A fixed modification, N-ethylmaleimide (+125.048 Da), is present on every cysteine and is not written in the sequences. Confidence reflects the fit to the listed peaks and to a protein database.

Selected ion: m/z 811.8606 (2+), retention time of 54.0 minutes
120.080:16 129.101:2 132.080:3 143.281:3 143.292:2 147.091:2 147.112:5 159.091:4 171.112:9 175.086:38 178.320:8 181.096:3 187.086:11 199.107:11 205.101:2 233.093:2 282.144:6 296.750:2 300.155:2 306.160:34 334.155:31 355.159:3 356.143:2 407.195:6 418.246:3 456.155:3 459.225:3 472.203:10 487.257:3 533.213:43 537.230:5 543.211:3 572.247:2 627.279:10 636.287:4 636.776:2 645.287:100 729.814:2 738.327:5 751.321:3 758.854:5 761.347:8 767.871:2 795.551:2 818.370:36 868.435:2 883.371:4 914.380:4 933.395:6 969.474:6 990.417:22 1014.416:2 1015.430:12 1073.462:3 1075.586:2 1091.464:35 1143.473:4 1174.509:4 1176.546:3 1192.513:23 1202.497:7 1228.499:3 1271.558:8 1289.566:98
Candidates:
#1 FWPTTGDGPQEMEK | confident
PTMs: none | Elemental formula: C72H103N17O24S | Calculated mass: 1621.7083 Da | Matched intensity: 71% | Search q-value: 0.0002 | Measured neutral mass: 1621.707 Da
Ions assigned:
120.080 16 imm. F
129.101 2 y1-H2O
132.080 3 n/a
143.281 3 n/a
143.292 2 n/a
147.091 2 n/a
147.112 5 y1
159.091 4 imm. W
171.112 9 internal PT-CO
175.086 38 n/a
178.320 8 n/a
181.096 3 internal PT-H2O
187.086 11 n/a
199.107 11 internal PT
205.101 2 n/a
233.093 2 n/a
282.144 6 internal PTT-H2O
296.750 2 n/a
300.155 2 internal PTT
306.160 34 a2
334.155 31 b2
355.159 3 internal PQE
356.143 2 n/a
407.195 6 y3
418.246 3 n/a
456.155 3 n/a
459.225 3 n/a
472.203 10 internal PTTGD
487.257 3 n/a
533.213 43 n/a
537.230 5 y10-H2O(2+)
543.211 3 n/a
572.247 2 n/a
627.279 10 n/a
636.287 4 y12-H2O(2+)
636.776 2 y12-NH3(2+)
645.287 100 y12(2+)
729.814 2 y13-NH3(2+)
738.327 5 y13(2+)
751.321 3 n/a
758.854 5 n/a
761.347 8 y6
767.871 2 n/a
795.551 2 n/a
818.370 36 y7
868.435 2 n/a
883.371 4 n/a
914.380 4 n/a
933.395 6 y8
969.474 6 n/a
990.417 22 y9
1014.416 2 n/a
1015.430 12 n/a
1073.462 3 y10-H2O
1075.586 2 n/a
1091.464 35 y10
1143.473 4 n/a
1174.509 4 y11-H2O
1176.546 3 n/a
1192.513 23 y11
1202.497 7 n/a
1228.499 3 n/a
1271.558 8 y12-H2O
1289.566 98 y12

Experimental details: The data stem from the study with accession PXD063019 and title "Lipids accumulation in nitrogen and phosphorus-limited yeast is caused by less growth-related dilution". Species in the dataset: Yarrowia lipolytica and Rhodotorula toruloides. Conditions of this sample: strain: IFO0880; material: cells; method: label-free data-dependent acquisition, Orbitrap Fusion Lumos. Protein digestion was performed with trypsin. Precursors were fragmented using HCD.